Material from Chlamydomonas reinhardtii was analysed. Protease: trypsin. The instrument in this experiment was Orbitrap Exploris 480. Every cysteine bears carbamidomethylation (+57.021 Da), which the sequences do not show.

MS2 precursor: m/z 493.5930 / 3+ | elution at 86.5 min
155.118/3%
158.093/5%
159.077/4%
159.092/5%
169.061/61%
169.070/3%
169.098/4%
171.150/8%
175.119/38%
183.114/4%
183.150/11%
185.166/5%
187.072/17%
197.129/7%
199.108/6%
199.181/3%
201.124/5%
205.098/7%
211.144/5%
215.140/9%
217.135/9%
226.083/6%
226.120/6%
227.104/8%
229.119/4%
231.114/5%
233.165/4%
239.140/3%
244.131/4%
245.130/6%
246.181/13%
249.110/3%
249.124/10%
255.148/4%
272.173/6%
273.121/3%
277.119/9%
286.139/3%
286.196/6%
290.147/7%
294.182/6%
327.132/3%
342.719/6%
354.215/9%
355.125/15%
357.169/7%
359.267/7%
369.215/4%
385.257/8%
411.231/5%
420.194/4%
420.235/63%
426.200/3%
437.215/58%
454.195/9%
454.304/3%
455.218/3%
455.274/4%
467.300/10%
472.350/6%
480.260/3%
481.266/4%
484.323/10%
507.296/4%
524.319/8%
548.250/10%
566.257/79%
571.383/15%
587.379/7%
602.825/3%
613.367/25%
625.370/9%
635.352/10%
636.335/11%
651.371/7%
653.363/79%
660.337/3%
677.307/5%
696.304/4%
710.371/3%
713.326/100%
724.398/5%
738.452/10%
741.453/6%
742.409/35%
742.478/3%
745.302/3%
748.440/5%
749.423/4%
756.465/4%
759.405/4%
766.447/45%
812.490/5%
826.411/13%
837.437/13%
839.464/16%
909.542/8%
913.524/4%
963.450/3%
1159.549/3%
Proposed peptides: {"(+26.02)-KAQLGEIFEFDR": "medium, 80%", "another sequence or form": "very low, 20%"}
Precursor neutral mass: 1477.757 Da
Annotation:
b1	155.118
y1-NH3	158.093
GE-CO internal	159.077
GE-H2O internal	169.061
b3-NH3²⁺	169.098
y1	175.119
GE internal	187.072
FE-CO internal	249.124
y2-NH3	273.121
FE internal	277.119
y2	290.147
b3	354.215
y5²⁺	357.169
y3	437.215
b4	467.300
b5-NH3	507.296
b5	524.319
y4-H2O	548.250
y4	566.257
a6	625.370
b6-H2O	635.352
b6-NH3	636.335
b6	653.363
y5-NH3	696.304
y5	713.326
a7	738.452
b7-H2O	748.440
b7-NH3	749.423
b7	766.447
y6	826.411
b8	913.524